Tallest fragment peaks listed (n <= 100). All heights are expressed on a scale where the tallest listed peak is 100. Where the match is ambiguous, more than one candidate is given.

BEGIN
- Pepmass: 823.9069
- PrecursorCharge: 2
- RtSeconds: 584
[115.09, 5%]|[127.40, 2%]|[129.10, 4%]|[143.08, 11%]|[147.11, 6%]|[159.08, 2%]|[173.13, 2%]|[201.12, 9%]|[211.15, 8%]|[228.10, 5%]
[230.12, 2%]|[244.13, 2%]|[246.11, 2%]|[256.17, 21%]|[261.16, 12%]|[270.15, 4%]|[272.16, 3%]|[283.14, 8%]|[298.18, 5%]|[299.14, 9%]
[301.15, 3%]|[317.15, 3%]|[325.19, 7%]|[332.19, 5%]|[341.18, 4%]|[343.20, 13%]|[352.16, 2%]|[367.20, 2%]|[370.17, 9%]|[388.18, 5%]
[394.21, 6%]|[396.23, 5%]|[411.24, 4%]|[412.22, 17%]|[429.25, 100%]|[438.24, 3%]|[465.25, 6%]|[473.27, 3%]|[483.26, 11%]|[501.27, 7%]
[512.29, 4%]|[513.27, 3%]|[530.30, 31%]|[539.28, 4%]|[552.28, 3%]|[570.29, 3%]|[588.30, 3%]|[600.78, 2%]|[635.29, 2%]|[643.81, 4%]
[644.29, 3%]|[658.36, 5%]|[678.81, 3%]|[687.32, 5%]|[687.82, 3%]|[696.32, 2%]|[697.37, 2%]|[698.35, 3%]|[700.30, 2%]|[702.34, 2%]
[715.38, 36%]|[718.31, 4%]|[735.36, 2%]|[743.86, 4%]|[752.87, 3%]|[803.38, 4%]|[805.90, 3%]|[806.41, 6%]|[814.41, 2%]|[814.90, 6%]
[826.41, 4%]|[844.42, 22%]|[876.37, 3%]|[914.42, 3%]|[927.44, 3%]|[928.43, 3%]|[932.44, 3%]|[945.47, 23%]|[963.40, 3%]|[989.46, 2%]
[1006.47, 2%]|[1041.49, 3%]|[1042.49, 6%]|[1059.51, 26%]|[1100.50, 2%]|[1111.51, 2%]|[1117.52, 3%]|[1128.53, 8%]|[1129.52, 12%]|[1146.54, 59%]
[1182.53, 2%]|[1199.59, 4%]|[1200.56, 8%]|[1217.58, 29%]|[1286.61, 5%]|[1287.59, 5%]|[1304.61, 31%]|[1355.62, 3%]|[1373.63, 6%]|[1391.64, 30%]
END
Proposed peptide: AALSSASNTEGQTPANK (0.99)
Modified residues: none
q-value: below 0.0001
Annotated peaks: 115.09 -> a(2), 129.10 -> y(1)-H2O, 143.08 -> b(2), 147.11 -> y(1), 159.08 -> int SA, 173.13 -> int LS-CO, 201.12 -> int LS, 228.10 -> int SSA-H2O, 230.12 -> int QT, 244.13 -> y(2)-NH3, 246.11 -> int SSA, 256.17 -> b(3), 261.16 -> y(2), 270.15 -> int TPA, 272.16 -> int ALS, 283.14 -> int PAN, 325.19 -> b(4)-H2O, 332.19 -> y(3), 343.20 -> b(4), 411.24 -> y(4)-H2O, 412.22 -> b(5)-H2O, 429.25 -> y(4), 473.27 -> a(6), 483.26 -> b(6)-H2O, 501.27 -> b(6), 512.29 -> y(5)-H2O, 513.27 -> y(5)-NH3, 530.30 -> y(5), 570.29 -> b(7)-H2O, 588.30 -> b(7), 600.78 -> y(12)-NH3++, 643.81 -> y(13)-H2O++, 644.29 -> y(13)-NH3++, 658.36 -> y(6), 687.32 -> y(14)-H2O++, 687.82 -> y(14)-NH3++, 696.32 -> y(14)++, 697.37 -> y(7)-H2O, 698.35 -> y(7)-NH3, 702.34 -> b(8), 715.38 -> y(7), 743.86 -> y(15)-H2O++, 752.87 -> y(15)++, 814.90 -> parent-H2O++, 826.41 -> y(8)-H2O, 844.42 -> y(8), 914.42 -> b(10)-H2O, 932.44 -> b(10), 945.47 -> y(9), 989.46 -> b(11), 1041.49 -> y(10)-H2O, 1042.49 -> y(10)-NH3, 1059.51 -> y(10), 1100.50 -> b(12)-NH3, 1117.52 -> b(12), 1128.53 -> y(11)-H2O, 1129.52 -> y(11)-NH3, 1146.54 -> y(11), 1200.56 -> b(13)-H2O, 1217.58 -> y(12), 1286.61 -> y(13)-H2O, 1287.59 -> y(13)-NH3, 1304.61 -> y(13), 1373.63 -> y(14)-H2O, 1391.64 -> y(14)

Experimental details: The study's record names Nitratidesulfovibrio vulgaris str. Hildenborough and Methanococcus maripaludis S2. Sample details: material: whole cells; medium: CCMA medium, anaerobic, 37 °C; time: stationary phase. Digestion: trypsin. These are HCD spectra acquired on Orbitrap Exploris 480.